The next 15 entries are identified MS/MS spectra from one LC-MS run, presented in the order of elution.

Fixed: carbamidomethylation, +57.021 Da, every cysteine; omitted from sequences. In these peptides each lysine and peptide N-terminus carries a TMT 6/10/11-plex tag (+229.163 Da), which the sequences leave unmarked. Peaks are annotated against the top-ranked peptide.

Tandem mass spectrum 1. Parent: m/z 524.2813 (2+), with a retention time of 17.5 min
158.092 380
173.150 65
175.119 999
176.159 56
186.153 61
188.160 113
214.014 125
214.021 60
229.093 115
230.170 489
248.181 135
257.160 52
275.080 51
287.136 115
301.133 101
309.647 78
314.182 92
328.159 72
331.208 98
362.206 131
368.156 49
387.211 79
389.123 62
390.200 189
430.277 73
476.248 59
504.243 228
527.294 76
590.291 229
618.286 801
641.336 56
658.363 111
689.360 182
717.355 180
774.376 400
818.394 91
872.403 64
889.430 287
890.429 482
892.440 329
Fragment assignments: 175.12 = y1, 331.21 = y3, 430.28 = y4, 658.36 = y6, 390.20 = b1, 504.24 = b2, 618.29 = b3, 717.36 = b4, 774.38 = b5, 158.09 = y1-17, 257.16 = y2-17, 314.18 = y3-17, 527.29 = y5-17, 641.34 = y6-17, 362.21 = a1, 476.25 = a2, 590.29 = a3, 689.36 = a4, 229.09 = internal-NN, 328.16 = internal-NNV, 230.17 = whole tag
Peptide candidates:
  CNNVGVR, probability 99%
Modified residues: only the fixed ones | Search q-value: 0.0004 | Stretches of unproven order: none

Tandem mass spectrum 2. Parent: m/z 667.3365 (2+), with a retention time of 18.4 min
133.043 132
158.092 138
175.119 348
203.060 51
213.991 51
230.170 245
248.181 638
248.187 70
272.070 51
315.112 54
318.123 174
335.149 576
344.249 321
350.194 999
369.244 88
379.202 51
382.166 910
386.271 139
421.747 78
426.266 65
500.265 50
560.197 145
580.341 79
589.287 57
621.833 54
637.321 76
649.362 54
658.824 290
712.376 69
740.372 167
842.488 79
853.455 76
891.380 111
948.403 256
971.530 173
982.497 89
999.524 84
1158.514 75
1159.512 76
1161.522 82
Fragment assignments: 175.12 = y1, 335.15 = y2, 891.38 = y7, 948.40 = y8, 386.27 = b1, 379.20 = b5^2+, 999.52 = b7, 500.27 = b7^2+, 158.09 = y1-17, 318.12 = y2-17, 426.27 = b2-17, 580.34 = b4-17, 740.37 = b5-17, 853.46 = b6-17, 982.50 = b7-17, 971.53 = a7, 658.82 = prec-17^2+, 315.11 = internal-PGC, 133.04 = imm(C(cam)), 230.17 = whole tag
Peptide candidates:
  RGPGCLECR, probability 99%
Modified residues: only the fixed ones | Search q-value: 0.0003 | Protein's organism: Mus musculus | Stretches of unproven order: P3-C5, L6-E7

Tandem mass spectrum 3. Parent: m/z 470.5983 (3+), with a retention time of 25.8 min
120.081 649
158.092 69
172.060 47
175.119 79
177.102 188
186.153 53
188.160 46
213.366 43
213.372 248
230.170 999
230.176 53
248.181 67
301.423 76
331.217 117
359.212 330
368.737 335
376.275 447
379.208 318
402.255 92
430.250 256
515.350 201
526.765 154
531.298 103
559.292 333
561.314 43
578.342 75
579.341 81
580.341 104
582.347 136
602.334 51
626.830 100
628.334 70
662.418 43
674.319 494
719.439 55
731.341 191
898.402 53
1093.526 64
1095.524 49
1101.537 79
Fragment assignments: 376.28 = y1, 368.74 = y4^2+, 359.21 = b1, 430.25 = b2, 559.29 = b3, 674.32 = b4, 731.34 = b5, 515.35 = y2-17, 662.42 = y3-17, 719.44 = y4-17, 331.22 = a1, 402.26 = a2, 531.30 = a3, 120.08 = imm(F), 230.17 = whole tag
Peptide candidates:
  EAEDGFRK, probability 99%
Modified residues: only the fixed ones | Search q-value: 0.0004 | Stretches of unproven order: F6-R7

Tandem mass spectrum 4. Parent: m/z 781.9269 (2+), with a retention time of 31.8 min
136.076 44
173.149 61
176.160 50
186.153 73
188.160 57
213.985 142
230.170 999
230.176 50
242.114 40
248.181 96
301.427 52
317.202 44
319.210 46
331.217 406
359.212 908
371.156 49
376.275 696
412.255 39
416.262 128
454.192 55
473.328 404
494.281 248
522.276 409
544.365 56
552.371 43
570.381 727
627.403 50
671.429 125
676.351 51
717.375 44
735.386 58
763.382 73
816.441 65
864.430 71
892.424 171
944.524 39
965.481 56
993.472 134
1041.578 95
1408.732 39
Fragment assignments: 376.28 = y1, 473.33 = y2, 570.38 = y3, 671.43 = y4, 944.52 = y7, 1041.58 = y8, 359.21 = b1, 522.28 = b2, 676.35 = b4, 763.38 = b5, 892.42 = b6, 993.47 = b7, 552.37 = y3-18, 331.22 = a1, 494.28 = a2, 735.39 = a5, 864.43 = a6, 965.48 = a7, 242.11 = internal-PGS, 371.16 = internal-PGSE, 136.08 = imm(Y), 230.17 = whole tag
Peptide candidates:
  EYPGSETPPK, probability 99%
Modified residues: only the fixed ones | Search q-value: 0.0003 | Stretches of unproven order: none

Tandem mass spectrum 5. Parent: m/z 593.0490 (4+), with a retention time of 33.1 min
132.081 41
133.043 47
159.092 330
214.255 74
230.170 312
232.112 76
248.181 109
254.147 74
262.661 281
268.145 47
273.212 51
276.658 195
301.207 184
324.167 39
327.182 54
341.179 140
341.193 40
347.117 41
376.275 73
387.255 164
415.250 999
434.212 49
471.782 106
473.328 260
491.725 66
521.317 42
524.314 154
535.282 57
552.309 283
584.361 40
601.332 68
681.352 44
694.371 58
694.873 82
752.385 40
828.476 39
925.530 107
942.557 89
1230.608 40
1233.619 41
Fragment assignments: 376.28 = y1, 473.33 = y2, 942.56 = y6, 471.78 = y6^2+, 521.32 = y7^2+, 601.33 = y8^2+, 694.37 = y9^2+, 301.21 = b1, 415.25 = b2, 552.31 = b3, 276.66 = b3^2+, 681.35 = b4, 341.18 = b4^2+, 752.39 = b5, 434.21 = b6^2+, 491.73 = b7^2+, 584.36 = y3-18, 828.48 = y5-17, 925.53 = y6-17, 535.28 = b3-17, 268.15 = b3-17^2+, 273.21 = a1, 387.26 = a2, 524.31 = a3, 341.19 = internal-PSR, 347.12 = internal-WC, 133.04 = imm(C(cam)), 159.09 = imm(W), 230.17 = whole tag, 694.87 = y9^2+ iso1
Peptide candidates:
  ANHEADDWCVPSREPK, probability 99%
Modified residues: only the fixed ones | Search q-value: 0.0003 | Protein's organism: Mus musculus | Stretches of unproven order: P11-E14

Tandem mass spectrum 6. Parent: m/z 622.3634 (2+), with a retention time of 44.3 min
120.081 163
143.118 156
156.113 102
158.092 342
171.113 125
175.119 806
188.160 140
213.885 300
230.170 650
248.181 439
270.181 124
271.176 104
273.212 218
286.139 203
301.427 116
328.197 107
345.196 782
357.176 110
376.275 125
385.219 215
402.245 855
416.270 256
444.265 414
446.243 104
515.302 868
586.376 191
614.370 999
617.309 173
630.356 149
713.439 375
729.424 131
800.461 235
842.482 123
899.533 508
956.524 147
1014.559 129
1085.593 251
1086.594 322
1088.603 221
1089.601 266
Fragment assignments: 175.12 = y1, 402.25 = y4, 630.36 = y6, 729.42 = y7, 800.46 = y8, 899.53 = y9, 345.20 = b1, 444.27 = b2, 515.30 = b3, 614.37 = b4, 713.44 = b5, 842.48 = b6, 956.52 = b8, 158.09 = y1-17, 271.18 = y2-17, 328.20 = y3-17, 385.22 = y4-17, 416.27 = a2, 586.38 = a4, 143.12 = internal-VA-28, 171.11 = internal-VA, 270.18 = internal-VAV, 286.14 = internal-VEG, 357.18 = internal-EGGL, 230.17 = whole tag
Peptide candidates:
  DVAVVEGGLR, probability 99%
Modified residues: only the fixed ones | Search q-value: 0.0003 | Stretches of unproven order: none

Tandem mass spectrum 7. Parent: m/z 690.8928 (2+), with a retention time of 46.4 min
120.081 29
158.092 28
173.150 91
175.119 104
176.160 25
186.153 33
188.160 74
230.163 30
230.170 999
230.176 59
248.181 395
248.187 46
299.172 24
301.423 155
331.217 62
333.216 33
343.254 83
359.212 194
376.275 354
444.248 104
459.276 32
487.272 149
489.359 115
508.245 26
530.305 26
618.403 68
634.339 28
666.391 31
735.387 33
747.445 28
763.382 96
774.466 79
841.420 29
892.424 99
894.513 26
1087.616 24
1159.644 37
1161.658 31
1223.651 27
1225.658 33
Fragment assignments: 376.28 = y1, 489.36 = y2, 618.40 = y3, 747.45 = y4, 894.51 = y5, 359.21 = b1, 487.27 = b2, 634.34 = b3, 763.38 = b4, 892.42 = b5, 331.22 = a1, 459.28 = a2, 735.39 = a4, 120.08 = imm(F), 230.17 = whole tag
Peptide candidates:
  EQFEELK, probability 99%
Modified residues: only the fixed ones | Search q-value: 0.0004 | Protein's organism: Mus musculus | Stretches of unproven order: none

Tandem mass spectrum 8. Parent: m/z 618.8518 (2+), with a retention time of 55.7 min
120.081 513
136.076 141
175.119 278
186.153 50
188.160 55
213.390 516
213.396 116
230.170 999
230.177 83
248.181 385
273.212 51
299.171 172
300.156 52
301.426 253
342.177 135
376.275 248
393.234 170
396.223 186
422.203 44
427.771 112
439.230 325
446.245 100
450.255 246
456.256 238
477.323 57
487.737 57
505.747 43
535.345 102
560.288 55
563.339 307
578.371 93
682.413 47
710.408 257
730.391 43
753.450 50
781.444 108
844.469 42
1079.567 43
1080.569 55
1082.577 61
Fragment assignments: 175.12 = y1, 456.26 = y4, 844.47 = y8, 393.23 = b1, 450.26 = b2, 563.34 = b3, 710.41 = b4, 781.44 = b5, 342.18 = y3-17, 439.23 = y4-17, 535.35 = a3, 682.41 = a4, 753.45 = a5, 120.08 = imm(F), 136.08 = imm(Y), 230.17 = whole tag
Peptide candidates:
  YGIFAPPSR, probability 99%
Modified residues: only the fixed ones | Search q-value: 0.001 | Protein's organism: Mus musculus | Stretches of unproven order: P6-S8

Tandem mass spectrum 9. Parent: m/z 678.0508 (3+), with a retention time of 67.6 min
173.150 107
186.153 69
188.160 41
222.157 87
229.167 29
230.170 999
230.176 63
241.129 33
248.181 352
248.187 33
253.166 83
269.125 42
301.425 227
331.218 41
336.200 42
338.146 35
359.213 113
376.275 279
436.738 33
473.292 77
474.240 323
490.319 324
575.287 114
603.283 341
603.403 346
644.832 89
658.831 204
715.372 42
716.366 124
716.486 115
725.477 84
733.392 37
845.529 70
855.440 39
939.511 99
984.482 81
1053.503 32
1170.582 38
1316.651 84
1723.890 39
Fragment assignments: 376.28 = y1, 490.32 = y2, 603.40 = y3, 716.49 = y4, 845.53 = y5, 359.21 = b1, 474.24 = b2, 603.28 = b3, 716.37 = b4, 436.74 = b5^2+, 1316.65 = b9, 658.83 = b9^2+, 715.37 = b10^2+, 473.29 = y2-17, 855.44 = b5-17, 984.48 = b6-17, 1170.58 = b8-17, 331.22 = a1, 575.29 = a3, 230.17 = whole tag
Peptide candidates:
  EDEIRESVEIINK, probability 99%
Modified residues: only the fixed ones | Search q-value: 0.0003 | Protein's organism: Mus musculus | Stretches of unproven order: E6-V8

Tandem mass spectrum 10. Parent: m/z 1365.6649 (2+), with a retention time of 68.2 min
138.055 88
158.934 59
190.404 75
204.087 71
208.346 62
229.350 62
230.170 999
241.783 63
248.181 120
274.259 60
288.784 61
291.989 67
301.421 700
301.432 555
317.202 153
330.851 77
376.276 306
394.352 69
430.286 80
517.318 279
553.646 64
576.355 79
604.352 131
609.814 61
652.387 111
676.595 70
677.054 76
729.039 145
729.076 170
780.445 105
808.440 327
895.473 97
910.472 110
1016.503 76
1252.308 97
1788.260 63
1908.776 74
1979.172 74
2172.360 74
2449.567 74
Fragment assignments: 376.28 = y1, 652.39 = y3, 910.47 = y5, 317.20 = b1, 430.29 = b2, 517.32 = b3, 604.35 = b4, 808.44 = b6, 895.47 = b7, 576.36 = a4, 780.45 = a6, 230.17 = whole tag
Peptide candidates:
  SLSSGFSPEEAQQQDEEFEK, probability 90%
Modified residues: only the fixed ones | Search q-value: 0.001 | Protein's organism: Mus musculus | Stretches of unproven order: G5-F6, P8-D15, F18-E19

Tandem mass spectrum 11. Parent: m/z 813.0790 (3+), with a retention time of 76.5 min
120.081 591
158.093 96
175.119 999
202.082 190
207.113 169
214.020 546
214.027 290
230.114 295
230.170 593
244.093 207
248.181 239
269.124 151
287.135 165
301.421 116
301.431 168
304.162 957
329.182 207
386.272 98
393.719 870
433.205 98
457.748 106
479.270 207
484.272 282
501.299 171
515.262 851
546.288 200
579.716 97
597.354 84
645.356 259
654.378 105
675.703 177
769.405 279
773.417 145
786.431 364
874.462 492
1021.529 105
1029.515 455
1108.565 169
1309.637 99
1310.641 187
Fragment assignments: 175.12 = y1, 304.16 = y2, 433.21 = y3, 546.29 = y4, 645.36 = y5, 773.42 = y6, 874.46 = y7, 1021.53 = y8, 1108.57 = y9, 1309.64 = y11, 386.27 = b1, 501.30 = b2, 786.43 = b5, 393.72 = b5^2+, 457.75 = b6^2+, 1029.52 = b7, 515.26 = b7^2+, 158.09 = y1-17, 287.14 = y2-17, 484.27 = b2-17, 597.35 = b3-17, 654.38 = b4-17, 769.41 = b5-17, 202.08 = internal-SN, 230.11 = internal-TQ, 244.09 = internal-DQ, 329.18 = internal-TQV, 120.08 = imm(F), 230.17 = whole tag
Peptide candidates:
  RDLGDQDVSNSFTQVLEER, probability 99%
Modified residues: only the fixed ones | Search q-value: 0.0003 | Protein's organism: Mus musculus | Stretches of unproven order: L3-D5, S9-N10

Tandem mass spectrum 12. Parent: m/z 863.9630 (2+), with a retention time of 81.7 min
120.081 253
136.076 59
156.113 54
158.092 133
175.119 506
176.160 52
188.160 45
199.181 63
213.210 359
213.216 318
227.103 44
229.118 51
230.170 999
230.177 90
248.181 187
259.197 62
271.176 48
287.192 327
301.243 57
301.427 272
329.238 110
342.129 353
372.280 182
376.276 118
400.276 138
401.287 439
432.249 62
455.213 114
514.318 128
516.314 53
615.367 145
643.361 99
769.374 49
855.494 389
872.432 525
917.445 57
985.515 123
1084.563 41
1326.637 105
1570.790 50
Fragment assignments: 175.12 = y1, 401.29 = y3, 516.31 = y4, 855.49 = y7, 1084.56 = y10, 287.19 = b1, 400.28 = b2, 514.32 = b3, 643.36 = b4, 872.43 = b7, 985.52 = b8, 1326.64 = b11, 158.09 = y1-17, 271.18 = y2-17, 259.20 = a1, 372.28 = a2, 615.37 = a4, 227.10 = internal-PE, 229.12 = internal-DL, 342.13 = internal-PED, 455.21 = internal-DLPE, 230.17 = whole tag
Peptide candidates:
  GINEGGDLPEDLLR, probability 99%
Modified residues: only the fixed ones | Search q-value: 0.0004 | Protein's organism: Mus musculus | Stretches of unproven order: G5-D7, P9-E10

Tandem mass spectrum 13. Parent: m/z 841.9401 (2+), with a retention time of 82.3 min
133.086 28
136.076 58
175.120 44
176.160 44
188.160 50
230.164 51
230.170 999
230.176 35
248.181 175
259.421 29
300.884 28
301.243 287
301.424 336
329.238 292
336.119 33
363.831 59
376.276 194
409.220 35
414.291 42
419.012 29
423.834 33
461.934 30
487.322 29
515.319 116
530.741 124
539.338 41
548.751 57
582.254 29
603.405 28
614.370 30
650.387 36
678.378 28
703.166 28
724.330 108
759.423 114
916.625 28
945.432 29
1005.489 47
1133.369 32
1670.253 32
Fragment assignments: 376.28 = y1, 539.34 = y2, 759.42 = y4, 1005.49 = y6, 329.24 = b1, 515.32 = b2, 678.38 = b3, 301.24 = a1, 487.32 = a2, 650.39 = a3, 336.12 = internal-DGY, 136.08 = imm(Y), 230.17 = whole tag
Peptide candidates:
  VWYMDGYYK, probability 99%
Modified residues: only the fixed ones | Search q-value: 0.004 | Protein's organism: Mus musculus | Stretches of unproven order: M4-D5, G6-Y7

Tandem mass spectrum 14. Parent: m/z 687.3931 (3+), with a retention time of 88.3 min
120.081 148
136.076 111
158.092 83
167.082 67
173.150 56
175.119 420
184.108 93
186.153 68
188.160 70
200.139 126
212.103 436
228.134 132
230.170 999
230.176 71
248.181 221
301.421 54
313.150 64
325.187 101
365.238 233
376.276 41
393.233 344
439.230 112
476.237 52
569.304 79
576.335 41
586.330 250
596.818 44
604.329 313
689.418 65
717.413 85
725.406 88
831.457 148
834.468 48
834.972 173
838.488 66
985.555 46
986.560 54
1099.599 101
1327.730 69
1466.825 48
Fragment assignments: 175.12 = y1, 586.33 = y5, 834.47 = y14^2+, 393.23 = b1, 604.33 = b3, 717.41 = b4, 831.46 = b5, 158.09 = y1-17, 569.30 = y5-17, 725.41 = y6-17, 838.49 = y7-17, 985.56 = y8-17, 1099.60 = y9-17, 365.24 = a1, 576.34 = a3, 689.42 = a4, 184.11 = internal-PN-28, 200.14 = internal-NI-28, 212.10 = internal-PN, 228.13 = internal-NI, 313.15 = internal-PSQ, 325.19 = internal-PNI, 439.23 = internal-PNIN, 120.08 = imm(F), 136.08 = imm(Y), 230.17 = whole tag, 986.56 = y8-17 iso1
Peptide candidates:
  YPNININFLRPSQVR, probability 90%
Modified residues: only the fixed ones | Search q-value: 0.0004 | Protein's organism: Mus musculus | Stretches of unproven order: P2-N3, I6-R10, P11-V14

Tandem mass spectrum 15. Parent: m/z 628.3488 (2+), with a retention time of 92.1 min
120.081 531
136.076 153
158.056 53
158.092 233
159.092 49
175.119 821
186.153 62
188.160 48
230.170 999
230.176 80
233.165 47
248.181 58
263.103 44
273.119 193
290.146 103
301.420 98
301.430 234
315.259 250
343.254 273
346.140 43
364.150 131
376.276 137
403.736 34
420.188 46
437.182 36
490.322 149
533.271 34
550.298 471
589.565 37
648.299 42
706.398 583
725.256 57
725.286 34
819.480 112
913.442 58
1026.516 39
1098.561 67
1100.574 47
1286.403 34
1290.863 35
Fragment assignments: 175.12 = y1, 290.15 = y2, 550.30 = y4, 913.44 = y7, 343.25 = b1, 490.32 = b2, 706.40 = b4, 819.48 = b5, 158.09 = y1-17, 273.12 = y2-17, 420.19 = y3-17, 533.27 = y4-17, 648.30 = y5-17, 315.26 = a1, 263.10 = internal-FD, 346.14 = internal-FTD-18, 364.15 = internal-FTD, 120.08 = imm(F), 230.17 = whole tag
Peptide candidates:
  LFTDLFDR, probability 99%
Modified residues: only the fixed ones | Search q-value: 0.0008 | Stretches of unproven order: T3-D4

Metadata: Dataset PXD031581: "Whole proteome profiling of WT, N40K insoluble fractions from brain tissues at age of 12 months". This one is from Mus musculus. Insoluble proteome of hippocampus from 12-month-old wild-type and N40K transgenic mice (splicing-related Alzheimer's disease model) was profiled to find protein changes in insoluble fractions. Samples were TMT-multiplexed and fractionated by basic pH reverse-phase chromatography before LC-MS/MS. Recorded for this sample: run type: fraction series; material: hippocampus; time: 12 months of age; extract: RIPA-insoluble fraction (8 M urea, 2% SDS); tmt mix: wild type and N40K transgenic; fraction: 29. The peptides come from proteins digested with trypsin. Instrument and fragmentation method: Q Exactive HF, HCD.